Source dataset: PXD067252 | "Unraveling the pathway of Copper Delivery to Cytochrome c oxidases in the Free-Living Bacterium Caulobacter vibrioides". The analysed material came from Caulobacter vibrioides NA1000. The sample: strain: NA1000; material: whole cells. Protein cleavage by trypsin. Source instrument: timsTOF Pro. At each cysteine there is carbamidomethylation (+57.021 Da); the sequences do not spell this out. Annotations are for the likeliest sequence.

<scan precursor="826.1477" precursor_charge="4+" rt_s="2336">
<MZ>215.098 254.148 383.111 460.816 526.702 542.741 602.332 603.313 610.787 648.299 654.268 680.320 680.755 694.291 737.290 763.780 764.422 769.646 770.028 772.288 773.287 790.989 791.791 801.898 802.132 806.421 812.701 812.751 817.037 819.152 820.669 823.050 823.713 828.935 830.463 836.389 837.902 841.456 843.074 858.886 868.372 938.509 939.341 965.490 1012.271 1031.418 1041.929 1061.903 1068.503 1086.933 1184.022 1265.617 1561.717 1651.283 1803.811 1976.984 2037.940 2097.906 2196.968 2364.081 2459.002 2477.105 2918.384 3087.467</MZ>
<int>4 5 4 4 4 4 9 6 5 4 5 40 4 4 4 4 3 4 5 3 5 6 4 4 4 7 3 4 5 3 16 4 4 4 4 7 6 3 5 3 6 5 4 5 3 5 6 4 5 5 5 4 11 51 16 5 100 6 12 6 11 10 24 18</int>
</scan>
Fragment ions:
- y13, 1561.717
- y14^2 +L, 837.902
- y15 +E, 1803.811
- y17 +PH, 2037.940
- y21, 2364.081
- y22 +I, 2477.105
- y28, 3087.467
- b9, 938.509
- p^2, 1651.283
Proposed peptides:
#1 VDAVFGVHIGPGDPHELNYRPEGFYASSDR - 0.60
Measured neutral mass: 3300.562 Da